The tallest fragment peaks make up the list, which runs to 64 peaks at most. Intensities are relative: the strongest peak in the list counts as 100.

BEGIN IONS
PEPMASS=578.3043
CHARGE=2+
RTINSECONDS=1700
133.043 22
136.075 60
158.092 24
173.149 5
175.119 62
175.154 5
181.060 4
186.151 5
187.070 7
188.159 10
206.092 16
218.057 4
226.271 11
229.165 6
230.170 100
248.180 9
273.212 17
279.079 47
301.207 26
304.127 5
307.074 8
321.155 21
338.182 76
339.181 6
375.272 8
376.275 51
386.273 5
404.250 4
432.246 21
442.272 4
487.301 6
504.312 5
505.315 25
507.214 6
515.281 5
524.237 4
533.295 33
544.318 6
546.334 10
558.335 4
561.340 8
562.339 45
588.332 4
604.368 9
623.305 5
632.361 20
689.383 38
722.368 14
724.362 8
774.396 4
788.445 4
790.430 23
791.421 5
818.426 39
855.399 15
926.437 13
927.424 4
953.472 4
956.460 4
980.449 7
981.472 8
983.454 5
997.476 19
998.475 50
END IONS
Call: [TMT6plex]-AMTVGEYR - 99%
Mods: a TMT 6/10/11-plex tag on the N-terminus
Backbone bonds with an ion: 7 of 7
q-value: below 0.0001
Observed mass: 1154.594 Da
Order not shown by the fragments: none
Assignments:
- y1, 175.119
- y2, 338.182
- y5, 623.305
- y6, 724.362
- y7, 855.399
- b1, 301.207
- b2, 432.246
- b3, 533.295
- b4, 632.361
- b5, 689.383
- b6, 818.426
- y1-NH3, 158.092
- y2-NH3, 321.155
- y4-NH3, 507.214
- b3-H2O, 515.281
- a1, 273.212
- a2, 404.250
- a4, 604.368
- a6, 790.430
- int. GE, 187.070
- immonium Y, 136.075
- tag ion, 230.170

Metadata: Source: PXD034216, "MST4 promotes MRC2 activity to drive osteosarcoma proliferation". Sample from Homo sapiens. Sample details: strain: SaOS-2; material: osteosarcoma cells; tmt mix: MST4 overexpression and empty vector control, three replicates each. Protein digestion was performed with trypsin. Instrument: Orbitrap Fusion; fragmentation: HCD.